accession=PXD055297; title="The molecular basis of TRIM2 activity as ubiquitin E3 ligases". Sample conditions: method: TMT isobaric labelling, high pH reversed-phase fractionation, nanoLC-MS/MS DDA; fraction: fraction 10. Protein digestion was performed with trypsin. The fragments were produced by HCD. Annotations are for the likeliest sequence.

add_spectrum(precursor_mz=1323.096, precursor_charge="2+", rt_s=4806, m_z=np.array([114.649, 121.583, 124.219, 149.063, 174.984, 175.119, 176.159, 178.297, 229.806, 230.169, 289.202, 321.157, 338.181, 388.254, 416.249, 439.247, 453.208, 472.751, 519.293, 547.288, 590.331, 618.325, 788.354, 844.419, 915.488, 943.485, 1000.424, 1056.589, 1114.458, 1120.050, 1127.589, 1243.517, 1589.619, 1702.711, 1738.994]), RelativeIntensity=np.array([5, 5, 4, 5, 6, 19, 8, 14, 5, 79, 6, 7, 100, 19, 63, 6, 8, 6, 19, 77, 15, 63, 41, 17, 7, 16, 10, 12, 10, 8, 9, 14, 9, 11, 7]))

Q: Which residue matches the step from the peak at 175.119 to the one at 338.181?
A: Spacing 163.062 -> tyrosine (Y), residue mass 163.063.

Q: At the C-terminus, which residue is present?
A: Arginine, written R.

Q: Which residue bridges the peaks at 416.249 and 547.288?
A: For a gap of 131.039, the match is methionine (M), with residue mass 131.040.

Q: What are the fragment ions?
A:
- y(1)+, 175.119
- y(2)+, 338.181
- y(3)+, 453.208
- y(6)+, 788.354
- y(10)+, 1243.517
- y(13)+, 1589.619
- y(14)+, 1702.711
- b(1)+, 416.249
- b(2)+, 547.288
- b(3)+, 618.325
- b(5)+, 844.419
- b(6)+, 943.485
- y(2)-NH3+, 321.157
- a(1)+, 388.254
- a(2)+, 519.293
- a(3)+, 590.331
- a(6)+, 915.488
- cleaved tag, 230.169

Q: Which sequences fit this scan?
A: {"[+229.1629]-WMAPEVIAC[+57.0215]DENPDATYDYR": "confident, 99%"}

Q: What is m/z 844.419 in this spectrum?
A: The identity of the m/z 844.419 peak is b(5)+: the first 5 residues (WMAPE), charge 1+.

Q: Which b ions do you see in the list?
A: b1, b2, b3, b5 and b6.

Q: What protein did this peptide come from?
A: Misshapen-like kinase 1 (MINK1, Q8N4C8, Homo sapiens), residues 194 to 213 (shared; other genes: 3).